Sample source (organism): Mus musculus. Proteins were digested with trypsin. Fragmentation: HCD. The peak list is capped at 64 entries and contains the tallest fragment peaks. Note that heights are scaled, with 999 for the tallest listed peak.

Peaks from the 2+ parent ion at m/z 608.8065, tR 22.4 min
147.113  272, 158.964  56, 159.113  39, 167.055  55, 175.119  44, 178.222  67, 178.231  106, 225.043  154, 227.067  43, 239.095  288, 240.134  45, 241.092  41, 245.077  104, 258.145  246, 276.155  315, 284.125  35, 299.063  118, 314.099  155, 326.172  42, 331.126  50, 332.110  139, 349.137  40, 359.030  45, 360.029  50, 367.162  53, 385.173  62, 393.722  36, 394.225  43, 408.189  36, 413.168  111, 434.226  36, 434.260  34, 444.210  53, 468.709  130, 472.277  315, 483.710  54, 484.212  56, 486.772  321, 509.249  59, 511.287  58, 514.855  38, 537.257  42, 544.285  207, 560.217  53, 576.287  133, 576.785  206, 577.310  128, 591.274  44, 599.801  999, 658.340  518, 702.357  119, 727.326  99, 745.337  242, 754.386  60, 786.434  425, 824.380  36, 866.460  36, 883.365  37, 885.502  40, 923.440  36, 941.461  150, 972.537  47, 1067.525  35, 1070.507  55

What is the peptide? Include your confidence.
{"EDSVKGEPVEK": "99%"}

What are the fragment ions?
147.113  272 y1, 158.964  56 none, 159.113  39 none, 167.055  55 none, 175.119  44 none, 178.222  67 none, 178.231  106 none, 225.043  154 none, 227.067  43 b2-H2O, 239.095  288 none, 240.134  45 none, 241.092  41 none, 245.077  104 b2, 258.145  246 y2-H2O, 276.155  315 y2, 284.125  35 internal GEP, 299.063  118 none, 314.099  155 b3-H2O, 326.172  42 internal EPV, 331.126  50 none, 332.110  139 b3, 349.137  40 none, 359.030  45 none, 360.029  50 none, 367.162  53 none, 385.173  62 none, 393.722  36 y7^2, 394.225  43 none, 408.189  36 none, 413.168  111 b4-H2O, 434.226  36 none, 434.260  34 none, 444.210  53 none, 468.709  130 none, 472.277  315 y4, 483.710  54 none, 484.212  56 none, 486.772  321 y9^2, 509.249  59 none, 511.287  58 none, 514.855  38 none, 537.257  42 none, 544.285  207 y10^2, 560.217  53 none, 576.287  133 none, 576.785  206 none, 577.310  128 none, 591.274  44 none, 599.801  999 prec-H2O^2, 658.340  518 y6, 702.357  119 none, 727.326  99 b7-H2O, 745.337  242 b7, 754.386  60 none, 786.434  425 y7, 824.380  36 b8-H2O, 866.460  36 none, 883.365  37 none, 885.502  40 y8, 923.440  36 b9-H2O, 941.461  150 b9, 972.537  47 y9, 1067.525  35 none, 1070.507  55 b10